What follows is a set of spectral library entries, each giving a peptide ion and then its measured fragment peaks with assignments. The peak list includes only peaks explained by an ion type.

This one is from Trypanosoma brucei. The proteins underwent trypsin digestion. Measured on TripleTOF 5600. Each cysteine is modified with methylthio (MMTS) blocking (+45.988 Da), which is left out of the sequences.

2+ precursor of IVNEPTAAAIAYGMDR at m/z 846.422
* 185.166: I = 5 <a2>
* 216.100: I = 2 <int. NE-CO>
* 226.084: I = 3 <int. NE-H2O>
* 244.094: I = 7 <int. NE>
* 327.204: I = 10 <b3>
* 341.146: I = 2 <int. NEP>
* 341.185: I = 3 <int. PTAA>
* 343.164: I = 3 <int. VNE>
* 412.213: I = 4 <int. PTAAA>
* 428.249: I = 4 <a4>
* 456.244: I = 17 <b4>
* 478.206: I = 9 <y4>
* 618.801: I = 8 <y12²⁺>
* 641.271: I = 5 <y5>
* 654.352: I = 2 <b6>
* 712.306: I = 19 <y6>
* 725.387: I = 3 <b7>
* 731.352: I = 2 <y14-H2O²⁺>
* 740.349: I = 6 <y14²⁺>
* 768.412: I = 2 <a8>
* 796.402: I = 4 <b8>
* 825.390: I = 11 <y7>
* 850.421: I = 3 <b9-NH3>
* 867.458: I = 3 <b9>
* 896.432: I = 14 <y8>
* 967.458: I = 18 <y9>
* 980.537: I = 3 <b10>
* 1038.501: I = 10 <y10>
* 1139.552: I = 7 <y11>
* 1218.575: I = 3 <y12-H2O>
* 1236.605: I = 100 <y12>
* 1365.642: I = 7 <y13>
* 1479.681: I = 11 <y14>
How sure: 99%

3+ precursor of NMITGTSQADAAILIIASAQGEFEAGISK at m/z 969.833
* 218.098: I = 18 <a2>
* 234.146: I = 26 <y2>
* 246.092: I = 24 <b2>
* 347.230: I = 6 <y3>
* 359.176: I = 41 <b3>
* 404.250: I = 24 <y4>
* 460.221: I = 15 <b4>
* 475.290: I = 27 <y5>
* 586.327: I = 26 <y6-H2O>
* 604.333: I = 16 <y6>
* 618.291: I = 12 <b6>
* 751.395: I = 12 <y7>
* 815.384: I = 8 <b8-H2O>
* 880.436: I = 21 <y8>
* 904.425: I = 7 <b9>
* 937.459: I = 91 <y9>
* 1019.437: I = 7 <b10>
* 1047.510: I = 11 <y10-H2O>
* 1048.497: I = 25 <y10-NH3>
* 1065.519: I = 70 <y10>
* 1090.491: I = 11 <b11>
* 1136.559: I = 53 <y11>
* 1143.517: I = 15 <b12-H2O>
* 1161.521: I = 38 <b12>
* 1205.578: I = 8 <y12-H2O>
* 1223.590: I = 100 <y12>
* 1256.585: I = 18 <b13-H2O>
* 1274.604: I = 89 <b13>
* 1294.629: I = 77 <y13>
* 1369.685: I = 7 <b14-H2O>
* 1370.658: I = 6 <b14-NH3>
* 1387.690: I = 37 <b14>
* 1407.710: I = 43 <y14>
* 1482.748: I = 7 <b15-H2O>
* 1500.769: I = 34 <b15>
* 1520.809: I = 17 <y15>
* 1613.862: I = 20 <b16>
* 1633.875: I = 11 <y16>
* 1684.898: I = 11 <b17>
How sure: 99%

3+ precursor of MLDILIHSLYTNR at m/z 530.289
* 104.054: I = 8 <imm M>
* 110.071: I = 3 <imm H>
* 173.128: I = 3 <int. SL-CO>
* 175.119: I = 2 <y1>
* 201.125: I = 4 <int. SL>
* 217.137: I = 34 <a2>
* 227.180: I = 2 <int. IL>
* 229.120: I = 9 <int. LD>
* 245.135: I = 11 <b2>
* 342.205: I = 12 <int. LDI>
* 360.157: I = 5 <b3>
* 390.209: I = 4 <y3>
* 436.722: I = 3 <y7-H2O²⁺>
* 445.729: I = 13 <y7²⁺>
* 455.291: I = 5 <int. LDIL>
* 462.266: I = 2 <b8²⁺>
* 473.245: I = 2 <b4>
* 502.268: I = 7 <y8²⁺>
* 518.801: I = 2 <b9²⁺>
* 553.275: I = 13 <y4>
* 558.813: I = 14 <y9²⁺>
* 666.361: I = 9 <y5>
* 672.869: I = 100 <y11²⁺>
* 720.405: I = 3 <y12-H2O²⁺>
* 753.388: I = 33 <y6>
* 872.436: I = 4 <y7-H2O>
* 890.452: I = 32 <y7>
* 985.515: I = 2 <y8-H2O>
* 1003.537: I = 13 <y8>
* 1116.626: I = 5 <y9>
* 1229.708: I = 13 <y10>
* 1326.705: I = 5 <y11-H2O>
* 1457.813: I = 36 <y12>
How sure: 99%